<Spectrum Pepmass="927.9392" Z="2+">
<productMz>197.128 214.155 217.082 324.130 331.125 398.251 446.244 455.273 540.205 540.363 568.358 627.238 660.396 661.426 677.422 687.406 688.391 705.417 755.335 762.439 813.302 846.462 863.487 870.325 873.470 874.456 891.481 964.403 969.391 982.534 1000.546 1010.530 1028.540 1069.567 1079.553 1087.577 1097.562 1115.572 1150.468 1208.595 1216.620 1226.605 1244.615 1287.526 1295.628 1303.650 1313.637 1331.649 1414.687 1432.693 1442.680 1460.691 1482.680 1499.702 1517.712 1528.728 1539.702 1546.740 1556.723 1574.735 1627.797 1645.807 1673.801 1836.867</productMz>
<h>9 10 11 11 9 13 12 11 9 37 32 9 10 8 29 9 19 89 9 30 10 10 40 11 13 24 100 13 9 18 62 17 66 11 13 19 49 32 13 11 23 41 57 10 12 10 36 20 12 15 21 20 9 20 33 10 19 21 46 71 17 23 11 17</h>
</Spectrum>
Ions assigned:
964.403	y9
1150.468	y11 +GE
1287.526	y12 +H
398.251	b3 +QIR
455.273	b4 +G
568.358	b5 +I
705.417	b6 +H
762.439	b7 +G
891.481	b8 +E
446.244	b8++
1028.540	b9 +H
1115.572	b10 +S
1244.615	b11 +E
1331.649	b12 +S
1460.691	b13 +E
1517.712	b14 +G
1574.735	b15 +G
1673.801	b16 +V
687.406	b6-H2O
688.391	b6-NH3
873.470	b8-H2O
874.456	b8-NH3
1010.530	b9-H2O
1097.562	b10-H2O
1226.605	b11-H2O
1313.637	b12-H2O
1442.680	b13-H2O
1499.702	b14-H2O
1556.723	b15-H2O
214.155	a2
540.363	a5
677.422	a6
863.487	a8
1000.546	a9
1087.577	a10
1216.620	a11
1303.650	a12
1432.693	a13
1546.740	a15
1645.807	a16
217.082	internal-SE
324.130	internal-HGE
331.125	internal-SEGG
Peptide call: QIRGIHGEHSESEGGVY, possible, 50%; alternatively QLRGIHGEHSESEGGVY, possible, 50%
Observed mass: 1853.864 Da

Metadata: Sample organism: Caenorhabditis elegans. Recorded for this sample: strain: syp-4::ha(ie29); gfp::cosa-1(meIs8); genotype: HA-tagged SYP-4, GFP-tagged COSA-1; material: meiotic nuclei from germline; time: young adult (48 hours after L1); medium: peptone-enriched nematode growth medium with E. coli OP50; treatment: bait: anti-HA antibody (SYP-4::HA); extract: anti-HA immunoprecipitation, in-gel digestion. Enzyme used for proteolysis: chymotrypsin.